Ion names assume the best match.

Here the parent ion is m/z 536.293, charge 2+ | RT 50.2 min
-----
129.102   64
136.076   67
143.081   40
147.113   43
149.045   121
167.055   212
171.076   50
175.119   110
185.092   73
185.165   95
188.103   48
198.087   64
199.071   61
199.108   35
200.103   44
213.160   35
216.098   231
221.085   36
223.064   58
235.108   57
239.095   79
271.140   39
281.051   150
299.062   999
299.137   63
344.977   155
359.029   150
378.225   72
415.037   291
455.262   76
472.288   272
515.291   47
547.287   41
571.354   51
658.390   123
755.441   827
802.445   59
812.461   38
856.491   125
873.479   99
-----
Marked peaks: y(1) +R = 175.119, y(4) +PSL = 472.288, y(5) +V = 571.354, y(6) +S = 658.390, y(7) +P = 755.441, y(7)(2+) = 378.225, y(8) +T = 856.491, b(2) +NT = 216.098, y(4)-NH3 = 455.262, b(2)-H2O = 198.087, b(2)-NH3 = 199.071, b(3)-H2O = 299.137, a(2) = 188.103, PS internal = 185.092, TP internal = 199.108
Plausible peptides:
1. NTTPSVPSLR | 0.99
Chemical formula: C45H78N14O16; Monoisotopic mass: 1070.5720 Da; Bond coverage: 6 of 9; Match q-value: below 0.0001; Protein match: Protein VCF1 (VCF1, Q969W3); Protein's organism: Homo sapiens; Measured neutral mass: 1070.571 Da

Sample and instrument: Source organism: Homo sapiens. Sample details: strain: OSU-CLL; material: cells; treatment: alkyne-tagged analog 19; time: 2 h; extract: click-chemistry biotin azide streptavidin pull-down, tryptic digest. The protein sample was treated with trypsin for digestion. The fragmentation method was HCD, and the measurements were made on Orbitrap Fusion Lumos.